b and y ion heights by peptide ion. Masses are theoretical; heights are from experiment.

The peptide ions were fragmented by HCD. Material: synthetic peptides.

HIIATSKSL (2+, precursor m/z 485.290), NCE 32
[
110.071:0.742 [immonium H]
132.102:0.548 [y1]
219.134:0.355 [y2]
251.150:1.000 [b2]
347.229:0.161 [y3]
364.234:0.258 [b3]
419.743:0.194 [b8^2]
434.261:0.129 [y4]
535.309:0.097 [y5]
536.319:0.161 [b5]
606.346:0.258 [y6]
623.351:0.129 [b6]
719.430:0.387 [y7]
751.446:0.097 [b7]
832.514:0.097 [y8]
]

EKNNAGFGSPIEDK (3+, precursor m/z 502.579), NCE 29
[
147.113:0.100 [y1]
258.145:0.050 [b2]
262.140:0.160 [y2]
301.163:0.550 [y5^2]
344.679:0.060 [y6^2]
391.182:0.200 [y3]
446.724:0.030 [y8^2]
486.231:0.050 [b4]
504.266:0.150 [y4]
557.268:0.030 [b5]
601.319:1.000 [y5]
614.289:0.120 [b6]
688.351:0.210 [y6]
745.373:0.720 [y7]
761.358:0.010 [b7]
892.441:0.110 [y8]
949.463:0.140 [y9]
]

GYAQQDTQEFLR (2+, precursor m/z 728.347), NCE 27
[
175.119:0.280 [y1]
221.092:0.770 [b2]
288.203:0.220 [y2]
292.129:0.410 [b3]
420.188:0.180 [b4]
435.271:0.310 [y3]
518.757:0.080 [y8^2]
548.246:0.110 [b5]
564.314:0.300 [y4]
582.786:0.190 [y9^2]
618.304:0.180 [y10^2]
663.273:0.040 [b6]
692.373:0.240 [y5]
699.836:0.030 [y11^2]
764.321:0.020 [b7]
793.420:0.420 [y6]
892.380:0.020 [b8]
908.447:0.820 [y7]
1021.422:0.020 [b9]
1036.506:1.000 [y8]
1164.564:0.240 [y9]
1168.491:0.010 [b10]
1235.601:0.160 [y10]
1281.575:0.010 [b11]
]

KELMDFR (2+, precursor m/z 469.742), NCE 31
[
175.119:0.120 [y1]
258.145:0.070 [b2]
322.187:0.860 [y2]
371.229:0.050 [b3]
437.214:0.130 [y3]
502.269:0.010 [b4]
568.255:0.340 [y4]
617.296:0.090 [b5]
681.339:1.000 [y5]
810.381:0.990 [y6]
]

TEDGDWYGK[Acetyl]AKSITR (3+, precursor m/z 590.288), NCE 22
[
231.098:0.210 [b2]
346.124:0.040 [b3]
451.775:0.030 [y8^2]
518.173:0.020 [b5]
533.306:0.050 [y9^2]
626.346:0.090 [y10^2]
683.859:0.040 [y11^2]
712.370:0.150 [y12^2]
769.884:1.000 [y13^2]
834.405:0.060 [y14^2]
]

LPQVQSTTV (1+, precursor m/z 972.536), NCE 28
[
211.144:0.100 [b2]
219.134:0.040 [y2]
320.182:0.030 [y3]
339.203:0.510 [b3]
407.214:0.040 [y4]
438.271:0.740 [b4]
535.272:0.250 [y5]
566.330:1.000 [b5]
634.341:0.140 [y6]
653.362:0.440 [b6]
754.409:0.240 [b7]
762.399:0.060 [y7]
855.457:0.220 [b8]
859.452:0.390 [y8]
]